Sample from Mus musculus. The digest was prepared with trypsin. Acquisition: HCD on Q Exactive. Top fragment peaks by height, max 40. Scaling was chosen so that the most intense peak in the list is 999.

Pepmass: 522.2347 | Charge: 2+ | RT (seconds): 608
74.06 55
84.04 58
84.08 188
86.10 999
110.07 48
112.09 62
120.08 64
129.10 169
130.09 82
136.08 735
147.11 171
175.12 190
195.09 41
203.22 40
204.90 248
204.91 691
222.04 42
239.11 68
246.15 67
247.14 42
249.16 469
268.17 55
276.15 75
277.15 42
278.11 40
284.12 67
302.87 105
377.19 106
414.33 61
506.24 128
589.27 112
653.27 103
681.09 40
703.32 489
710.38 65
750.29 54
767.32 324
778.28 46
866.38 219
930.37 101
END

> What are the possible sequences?
IYNM(+15.99)EMAR (prob. 0.99)

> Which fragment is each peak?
{"y1": 175.12, "y2": 246.15, "y3": 377.19, "y4": 506.24, "y5": 653.27, "y6": 767.32, "y7": 930.37, "b2": 277.15, "y5-CH4SO": 589.27, "y6-CH4SO": 703.32, "y6-NH3": 750.29, "y7-CH4SO": 866.38, "a2": 249.16, "int(YN)": 278.11, "imm. E-H2O": 84.04, "imm. L/I": 86.10, "imm. R-NH3": 112.09, "imm. Y": 136.08}

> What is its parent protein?
Small ribosomal subunit protein bS21m (Mrps21, P58059), residues 63 to 70.

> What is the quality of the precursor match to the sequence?
The computed m/z is 522.2361; the error is therefore -2.6 ppm.

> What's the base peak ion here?
The ion at m/z 86.10 is imm. L/I, corresponding to the immonium ion of leucine or isoleucine.

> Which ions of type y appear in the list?
y1, y2, y3, y4, y5, y6 and y7.